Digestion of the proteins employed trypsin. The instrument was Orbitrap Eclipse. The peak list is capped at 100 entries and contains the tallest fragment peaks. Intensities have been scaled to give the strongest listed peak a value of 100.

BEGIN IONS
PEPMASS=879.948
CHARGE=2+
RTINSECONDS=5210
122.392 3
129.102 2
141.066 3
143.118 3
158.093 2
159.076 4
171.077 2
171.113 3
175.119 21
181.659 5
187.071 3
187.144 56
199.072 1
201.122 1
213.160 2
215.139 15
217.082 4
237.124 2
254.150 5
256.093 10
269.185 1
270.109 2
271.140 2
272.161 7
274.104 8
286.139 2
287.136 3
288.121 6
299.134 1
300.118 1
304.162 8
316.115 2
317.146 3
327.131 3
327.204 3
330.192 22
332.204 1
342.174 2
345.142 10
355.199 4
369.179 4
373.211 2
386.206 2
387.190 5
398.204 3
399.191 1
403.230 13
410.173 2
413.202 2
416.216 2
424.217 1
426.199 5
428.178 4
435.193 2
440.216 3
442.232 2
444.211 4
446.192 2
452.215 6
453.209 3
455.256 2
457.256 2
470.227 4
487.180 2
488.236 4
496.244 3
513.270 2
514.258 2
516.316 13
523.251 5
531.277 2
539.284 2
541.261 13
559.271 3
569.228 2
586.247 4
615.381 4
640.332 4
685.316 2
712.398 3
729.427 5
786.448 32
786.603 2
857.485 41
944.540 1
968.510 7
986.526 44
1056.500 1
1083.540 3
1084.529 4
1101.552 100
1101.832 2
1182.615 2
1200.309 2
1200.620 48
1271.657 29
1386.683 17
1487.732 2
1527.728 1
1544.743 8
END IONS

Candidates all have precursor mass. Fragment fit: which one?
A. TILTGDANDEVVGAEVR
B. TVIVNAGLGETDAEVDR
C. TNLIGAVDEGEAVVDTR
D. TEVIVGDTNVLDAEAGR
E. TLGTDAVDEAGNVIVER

E, peptide TLGTDAVDEAGNVIVER.

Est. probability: 99%
Fragment assignments: y10 1101.552; a2 187.144; y11 1200.620; y9 986.526; y8 857.485; y7 786.448; y12 1271.657; y1 175.119; y13 1386.683; b2 215.139; y4 516.316; b6-H2O 541.261; y3 403.230; int(GTD-H2O) 256.093; int(GTDA) 345.142; y15 1544.743; y2 304.162; int(GTD) 274.104; b3 272.161; y9-H2O 968.510; int(TDA) 288.121; y6 729.427; int(LGTD) 387.190; b3-H2O 254.150; y10-NH3 1084.529; y5 615.381; b7-H2O 640.332; b5-H2O 470.227; int(GT) 159.076; int(TD) 217.082; b4-H2O 355.199; b5 488.236; int(LG-CO) 143.118; int(GT-H2O) 141.066; b6 559.271; int(DA) 187.071; y10-H2O 1083.540; int(LG) 171.113; int(NVI) 327.204; y6-NH3 712.398; y2-NH3 287.136; y3-NH3 386.206; y14 1487.732; int(GNV) 271.140; int(TDA-H2O) 270.109; int(VI) 213.160; int(DAV) 286.139; int(DEA) 316.115; y11-H2O 1182.615; b4 373.211; y1-NH3 158.093; a6 531.277; y15-NH3 1527.728; int(TD-H2O) 199.072